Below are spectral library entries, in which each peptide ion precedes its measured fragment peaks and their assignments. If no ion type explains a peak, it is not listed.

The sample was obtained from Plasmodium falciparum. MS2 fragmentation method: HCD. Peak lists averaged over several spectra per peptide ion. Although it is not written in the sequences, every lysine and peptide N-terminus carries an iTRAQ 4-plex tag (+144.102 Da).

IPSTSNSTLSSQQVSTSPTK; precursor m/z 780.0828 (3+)
<peaks>
145.1085 = 40% (cleaved tag)
216.0975 = 14% (internal SQ)
230.1979 = 11% (a1)
257.1239 = 8% (internal QQ)
258.1928 = 24% (b1)
291.2144 = 56% (y1)
344.1557 = 6% (internal SQQ)
392.2619 = 20% (y2)
442.2777 = 7% (b3)
471.3041 = 5% (y3-H2O)
487.2143 = 7% (internal PSTSN)
489.3148 = 100% (y3)
525.3148 = 6% (b4-H2O)
543.3261 = 6% (b4)
576.3469 = 41% (y4)
612.3461 = 7% (b5-H2O)
630.3577 = 6% (b5)
677.3949 = 18% (y5)
744.4008 = 13% (b6)
764.4264 = 53% (y6)
813.4214 = 8% (b7-H2O)
831.4330 = 9% (b7)
863.4944 = 19% (y7)
914.4691 = 20% (b8-H2O)
932.4794 = 13% (b8)
1027.5527 = 5% (b9-H2O)
1045.5641 = 7% (b9)
</peaks>
Conf.: high, 99%